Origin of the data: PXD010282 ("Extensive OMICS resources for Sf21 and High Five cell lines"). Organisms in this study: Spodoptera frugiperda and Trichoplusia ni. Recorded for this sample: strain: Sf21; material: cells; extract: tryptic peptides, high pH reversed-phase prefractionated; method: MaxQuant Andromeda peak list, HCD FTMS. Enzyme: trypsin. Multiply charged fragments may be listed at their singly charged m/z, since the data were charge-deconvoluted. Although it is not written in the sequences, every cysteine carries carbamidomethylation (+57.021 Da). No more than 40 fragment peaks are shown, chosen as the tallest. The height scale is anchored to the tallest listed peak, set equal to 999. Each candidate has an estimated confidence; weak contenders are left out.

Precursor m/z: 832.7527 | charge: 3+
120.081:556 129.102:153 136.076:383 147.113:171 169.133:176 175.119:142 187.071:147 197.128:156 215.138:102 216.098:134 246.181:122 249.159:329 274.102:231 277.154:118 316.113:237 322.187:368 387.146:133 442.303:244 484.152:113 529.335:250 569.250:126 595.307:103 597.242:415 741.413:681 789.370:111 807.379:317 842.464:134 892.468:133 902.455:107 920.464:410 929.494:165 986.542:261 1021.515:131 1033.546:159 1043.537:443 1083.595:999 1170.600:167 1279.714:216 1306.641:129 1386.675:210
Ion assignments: 120.081 Imm-F, 129.102 y1-H2O, 147.113 y1, 169.133 int PV-CO, 197.128 int PV, 215.138 int LT, 246.181 y2, 274.102 int TGD, 442.303 y4, 529.335 y5, 569.250 a5, 595.307 int PDSPVV, 597.242 b5, 741.413 y7, 789.370 b7-H2O, 807.379 b7, 842.464 y8, 892.468 a8, 902.455 b8-H2O, 920.464 b8, 929.494 y9, 1033.546 b9, 1043.537 y10, 1306.641 b12
First choice: ECGHLPIILTGDFNSTPDSPVVK
Confidence: 99%
Modifications: only the fixed ones
Chemical formula: C110H174N28O36S
Monoisotopic mass: 2495.2366 Da
Precursor mass error: -0.1 ppm
Explained intensity: 58%
Bond coverage: 13 of 22
Precursor neutral mass: 2495.236 Da
Residues the ladder does not order: E1-L5, P6-I7, T10-D12, P17-D18, P20-V21